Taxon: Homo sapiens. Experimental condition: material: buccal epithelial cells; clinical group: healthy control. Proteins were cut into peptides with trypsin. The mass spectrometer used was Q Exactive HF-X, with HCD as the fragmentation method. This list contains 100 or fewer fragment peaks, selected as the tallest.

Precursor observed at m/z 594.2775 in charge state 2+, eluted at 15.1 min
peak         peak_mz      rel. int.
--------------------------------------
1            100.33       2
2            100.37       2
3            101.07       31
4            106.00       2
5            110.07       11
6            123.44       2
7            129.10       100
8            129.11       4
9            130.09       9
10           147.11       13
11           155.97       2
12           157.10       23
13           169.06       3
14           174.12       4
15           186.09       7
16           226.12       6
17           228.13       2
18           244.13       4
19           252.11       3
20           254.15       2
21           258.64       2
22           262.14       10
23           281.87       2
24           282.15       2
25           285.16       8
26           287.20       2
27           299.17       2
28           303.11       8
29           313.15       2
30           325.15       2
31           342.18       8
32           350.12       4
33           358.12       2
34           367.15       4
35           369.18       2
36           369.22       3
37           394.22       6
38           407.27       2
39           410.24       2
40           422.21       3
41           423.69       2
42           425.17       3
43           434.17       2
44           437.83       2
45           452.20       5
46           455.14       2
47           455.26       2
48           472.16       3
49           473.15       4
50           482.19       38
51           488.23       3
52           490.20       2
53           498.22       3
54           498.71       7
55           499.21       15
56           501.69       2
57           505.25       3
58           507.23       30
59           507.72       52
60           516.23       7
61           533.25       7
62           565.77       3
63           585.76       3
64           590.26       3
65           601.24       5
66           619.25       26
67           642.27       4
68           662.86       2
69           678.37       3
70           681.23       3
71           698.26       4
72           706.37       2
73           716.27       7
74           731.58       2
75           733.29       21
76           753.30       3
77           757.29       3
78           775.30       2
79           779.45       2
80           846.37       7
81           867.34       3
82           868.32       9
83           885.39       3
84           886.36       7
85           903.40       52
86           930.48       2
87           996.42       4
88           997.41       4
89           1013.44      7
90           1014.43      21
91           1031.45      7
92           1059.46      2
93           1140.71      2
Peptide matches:
* GVQGLNHGM[Dioxidation]DK (prob. 0.90)
Molecular formula: C47H78N16O18S | Monoisotopic mass: 1186.5401 Da | Precursor mass error: +0.3 ppm | Explained intensity: 76% | Bonds covered: 10 of 10 | Protein match: Suprabasin (SBSN, Q6UWP8) | Precursor neutral mass: 1186.540 Da
Marked peaks: y1 147.11 | y2 262.14 | y3 425.17 | y4 482.19 | y5 619.25 | y6 733.29 | y6 2+ 367.15 | y7 846.37 | y7 2+ 423.69 | y8 903.40 | y8 2+ 452.20 | y9 1031.45 | y9 2+ 516.23 | y10 2+ 565.77 | b2 157.10 | b3 285.16 | b4 342.18 | b5 455.26 | b7 706.37 | y1-NH3 130.09 | y2-H2O 244.13 | y5-H2O 601.24 | y6-NH3 716.27 | y8-H2O 885.39 | y9-H2O 1013.44 | y9-NH3 1014.43 | y9-H2O 2+ 507.23 | y9-NH3 2+ 507.72 | b4-NH3 325.15 | a2 129.10 | a7 678.37 | prec-NH3 2+ 585.76 | internal QG 186.09 | internal VQ 228.13 | internal NH 252.11 | internal QGL 299.17 | internal HGM[Dioxidation] 358.12 | internal GLNH 422.21 | internal NHGM[Dioxidation] 472.16 | internal HGM[Dioxidation]D 473.15 | Q immonium 101.07 | H immonium 110.07